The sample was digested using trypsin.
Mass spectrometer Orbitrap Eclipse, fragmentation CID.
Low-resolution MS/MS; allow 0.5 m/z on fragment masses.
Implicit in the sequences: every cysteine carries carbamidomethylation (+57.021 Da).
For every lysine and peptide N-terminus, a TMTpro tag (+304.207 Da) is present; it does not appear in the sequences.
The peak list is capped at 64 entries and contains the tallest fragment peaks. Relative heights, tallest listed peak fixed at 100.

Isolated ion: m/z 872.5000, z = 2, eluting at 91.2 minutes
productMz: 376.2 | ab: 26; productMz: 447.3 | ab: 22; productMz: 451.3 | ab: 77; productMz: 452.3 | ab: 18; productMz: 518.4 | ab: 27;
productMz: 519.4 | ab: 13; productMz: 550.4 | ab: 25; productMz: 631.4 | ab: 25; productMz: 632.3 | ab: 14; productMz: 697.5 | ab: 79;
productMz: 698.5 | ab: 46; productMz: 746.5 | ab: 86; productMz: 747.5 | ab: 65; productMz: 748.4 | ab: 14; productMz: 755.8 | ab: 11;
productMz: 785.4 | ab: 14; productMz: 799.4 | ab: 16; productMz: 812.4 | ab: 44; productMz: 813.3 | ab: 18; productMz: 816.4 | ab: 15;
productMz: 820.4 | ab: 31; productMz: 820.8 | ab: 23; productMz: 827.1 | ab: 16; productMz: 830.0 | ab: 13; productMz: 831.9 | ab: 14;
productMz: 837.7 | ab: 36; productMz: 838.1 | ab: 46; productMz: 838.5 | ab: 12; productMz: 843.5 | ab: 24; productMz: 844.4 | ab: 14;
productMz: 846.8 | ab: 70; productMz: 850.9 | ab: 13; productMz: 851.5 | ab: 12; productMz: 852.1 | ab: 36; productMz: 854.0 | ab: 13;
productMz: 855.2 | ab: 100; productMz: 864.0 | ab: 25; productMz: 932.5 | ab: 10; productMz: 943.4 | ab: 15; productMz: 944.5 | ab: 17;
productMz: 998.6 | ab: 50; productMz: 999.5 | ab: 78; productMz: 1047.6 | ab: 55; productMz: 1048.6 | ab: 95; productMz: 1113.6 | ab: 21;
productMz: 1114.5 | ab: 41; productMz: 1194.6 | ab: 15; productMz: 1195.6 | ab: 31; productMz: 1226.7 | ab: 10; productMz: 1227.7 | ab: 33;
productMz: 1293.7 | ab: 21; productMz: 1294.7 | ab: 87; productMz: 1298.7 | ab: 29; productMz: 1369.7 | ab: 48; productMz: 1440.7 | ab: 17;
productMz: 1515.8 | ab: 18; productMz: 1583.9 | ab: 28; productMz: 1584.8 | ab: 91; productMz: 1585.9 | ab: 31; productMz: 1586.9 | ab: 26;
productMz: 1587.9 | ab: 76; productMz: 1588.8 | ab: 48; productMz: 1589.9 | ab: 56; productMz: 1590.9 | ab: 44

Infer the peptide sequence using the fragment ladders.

The 2+ precursor ion, m/z 872.5000, has neutral mass 1742.985 Da.

y series from the C-terminal end, starting value H2O + H+ (19.018):
y1 451.3: +432.3 = K(+304.21)
y2 550.4: +99.1 = V
y3 697.5: +147.1 = F
y4 812.4: +114.9 = D
y5 998.6: +186.2 = W
y6 1113.6: +115.0 = D
y7 1226.7: +113.1 = L/I
Interval from the last y ion to the full peptide (MH+): 517.3 = a gap, perhaps G + R, or N + V, after taking off the terminal +304.21

b ladder from the N-terminus, baseline proton = 1.007:
b1 376.2: +375.2 = A with the terminal +304.21
b2 447.3: +71.1 = A
b3 518.4: +71.1 = A
b4 631.4: +113.0 = L/I
b5 746.5: +115.1 = D
b6 932.5: +186.0 = W
b7 1047.6: +115.1 = D
b8 1194.6: +147.0 = F
b9 1293.7: +99.1 = V
Between the last b ion and the whole peptide (MH+ - H2O): 432.3 = K(+304.21)

For the matched peptide, AAALDWDFVK, the calculated mass is 1742.985 Da. The ladders do not distinguish L from I.

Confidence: near certain, 99%
Fragment annotation: y1 (451.3), y2 (550.4), y3 (697.5), y4 (812.4), y5 (998.6), y6 (1113.6), y7 (1226.7), b1 (376.2), b2 (447.3), b3 (518.4), b4 (631.4), b5 (746.5), b6 (932.5), b7 (1047.6), b8 (1194.6), b9 (1293.7), y1 isotope (452.3), b3 isotope (519.4), b4 isotope (632.3), y3 isotope (698.5), y4 isotope (813.3)